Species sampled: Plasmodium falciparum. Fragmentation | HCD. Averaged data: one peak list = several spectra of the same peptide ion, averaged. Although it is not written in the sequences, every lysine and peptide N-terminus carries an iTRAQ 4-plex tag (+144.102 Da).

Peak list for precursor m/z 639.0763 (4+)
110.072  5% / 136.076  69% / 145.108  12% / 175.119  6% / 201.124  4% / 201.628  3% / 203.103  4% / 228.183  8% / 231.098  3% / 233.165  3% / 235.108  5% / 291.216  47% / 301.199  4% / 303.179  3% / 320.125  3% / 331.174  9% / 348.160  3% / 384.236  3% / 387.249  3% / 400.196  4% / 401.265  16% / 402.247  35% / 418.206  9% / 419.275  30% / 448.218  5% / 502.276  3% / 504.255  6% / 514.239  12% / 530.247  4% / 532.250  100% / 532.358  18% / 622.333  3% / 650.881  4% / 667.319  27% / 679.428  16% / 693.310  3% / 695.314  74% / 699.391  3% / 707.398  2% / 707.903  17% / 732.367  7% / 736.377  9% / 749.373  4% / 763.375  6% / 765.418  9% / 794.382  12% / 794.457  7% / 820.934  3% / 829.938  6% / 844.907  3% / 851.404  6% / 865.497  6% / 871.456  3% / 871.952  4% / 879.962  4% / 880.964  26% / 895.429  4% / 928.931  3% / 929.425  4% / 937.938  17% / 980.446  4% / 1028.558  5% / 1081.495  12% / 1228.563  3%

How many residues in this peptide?
Residues: 18.

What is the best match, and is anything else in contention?
1) GESNYVTEDNKYADFLQK, 0.99

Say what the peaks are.
- 532.250: b_4
- 695.314: b_5
- 136.076: imm(Y)
- 291.216: y_1
- 402.247: y_2-17
- 419.275: y_2
- 667.319: a_5
- 532.358: y_3
- 937.938: b_14(2+)
- 707.903: y_9(2+)
- 679.428: y_4
- 401.265: y_2-18
- 794.382: b_6
- 514.239: b_4-18
- 145.108: cleaved tag
- 331.174: b_2
- 765.418: y_10(2+)
- 418.206: b_3
- 794.457: y_5
- 504.255: a_4
- 829.938: y_11(2+)
- 865.497: y_6
- 763.375: b_11(2+)
- 1028.558: y_7
- 235.108: YA internal
- 400.196: b_3-18
- 203.103: TE-28 internal
- 650.881: y_8(2+)
- 871.952: y_12-17(2+)
- 895.429: b_7
- 929.425: b_14-17(2+)
- 201.124: VT internal
- 231.098: TE internal
- 622.333: KYAD internal
- 387.249: NK internal
- 844.907: b_12(2+)
- 303.179: a_2
- 502.276: DNK internal
- 201.628: y_2-17(2+)
- 871.456: y_12-18(2+)
- 820.934: y_11-18(2+)
- 928.931: b_14-18(2+)
- 699.391: y_9-17(2+)

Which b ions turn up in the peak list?
b2, b3, b4, b5, b6, b7, b11, b12 and b14.

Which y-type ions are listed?
y1, y2, y3, y4, y5, y6, y7, y8, y9, y10 and y11.

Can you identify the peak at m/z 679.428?
At m/z 679.428 the ion is y_4, which denotes the last 4 residues (FLQK), charge 1+.